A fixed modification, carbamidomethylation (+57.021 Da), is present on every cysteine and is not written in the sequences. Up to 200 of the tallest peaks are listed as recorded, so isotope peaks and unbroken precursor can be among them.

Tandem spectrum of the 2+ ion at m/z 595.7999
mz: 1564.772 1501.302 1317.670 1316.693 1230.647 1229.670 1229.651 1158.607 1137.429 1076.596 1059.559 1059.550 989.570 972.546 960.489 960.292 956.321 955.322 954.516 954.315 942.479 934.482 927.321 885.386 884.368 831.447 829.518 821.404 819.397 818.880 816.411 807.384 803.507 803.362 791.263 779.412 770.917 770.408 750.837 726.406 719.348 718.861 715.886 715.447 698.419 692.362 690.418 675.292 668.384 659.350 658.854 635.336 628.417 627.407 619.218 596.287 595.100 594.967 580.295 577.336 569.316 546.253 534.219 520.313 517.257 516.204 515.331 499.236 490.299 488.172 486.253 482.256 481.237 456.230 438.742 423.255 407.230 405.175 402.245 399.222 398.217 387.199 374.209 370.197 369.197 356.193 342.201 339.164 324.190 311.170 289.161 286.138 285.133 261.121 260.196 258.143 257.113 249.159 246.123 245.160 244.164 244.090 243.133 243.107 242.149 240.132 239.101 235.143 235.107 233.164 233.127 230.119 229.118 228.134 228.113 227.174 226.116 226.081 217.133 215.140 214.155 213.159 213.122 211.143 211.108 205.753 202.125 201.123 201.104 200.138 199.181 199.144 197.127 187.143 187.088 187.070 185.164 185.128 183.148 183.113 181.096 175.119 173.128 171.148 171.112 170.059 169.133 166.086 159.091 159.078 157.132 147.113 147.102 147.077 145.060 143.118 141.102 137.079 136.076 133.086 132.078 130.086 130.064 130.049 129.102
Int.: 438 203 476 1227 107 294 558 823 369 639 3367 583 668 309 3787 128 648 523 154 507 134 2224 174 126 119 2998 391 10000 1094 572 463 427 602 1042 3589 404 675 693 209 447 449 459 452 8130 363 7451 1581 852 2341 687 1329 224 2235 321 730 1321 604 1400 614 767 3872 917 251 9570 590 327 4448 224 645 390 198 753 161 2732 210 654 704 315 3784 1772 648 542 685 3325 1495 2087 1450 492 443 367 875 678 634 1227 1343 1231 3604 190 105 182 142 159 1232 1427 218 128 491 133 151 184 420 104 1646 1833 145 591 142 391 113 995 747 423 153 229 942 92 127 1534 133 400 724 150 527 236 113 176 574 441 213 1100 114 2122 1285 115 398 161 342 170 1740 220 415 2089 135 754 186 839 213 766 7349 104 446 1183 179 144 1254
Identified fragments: y1+ 147.11 | y2+ 260.20 | y3+ 423.26 | y4+ 520.31 | y5+ 635.34 | y6+ 692.36 | y7+ 821.40 | y8+ 934.48 | b2+ 257.11 | b3+ 370.20 | b4+ 499.24 | y1-H2O+ 129.10 | y1-NH3+ 130.09 | b2-H2O+ 239.10 | a2+ 229.12 | a3+ 342.20 | internal PYL 374.21 | Imm-Y 136.08 | Imm-Y isotope 137.08 | a2+ isotope 230.12
Interpretation: (fo)-DLLEGDPYLK, 80%
Neutral mass: 1189.585 Da

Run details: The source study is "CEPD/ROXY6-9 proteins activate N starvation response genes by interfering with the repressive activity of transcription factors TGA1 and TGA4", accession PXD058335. Sample species: Arabidopsis thaliana. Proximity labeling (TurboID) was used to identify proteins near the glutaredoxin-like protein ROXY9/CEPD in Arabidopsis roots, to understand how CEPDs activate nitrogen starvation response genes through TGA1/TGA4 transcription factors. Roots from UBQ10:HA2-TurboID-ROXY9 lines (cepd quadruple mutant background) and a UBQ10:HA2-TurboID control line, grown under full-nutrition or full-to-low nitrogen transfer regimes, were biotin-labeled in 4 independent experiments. Proteolysis was carried out with trypsin. MS used: Q Exactive HF. Fragment peaks have been charge-reduced to 1+ wherever their charge could be determined.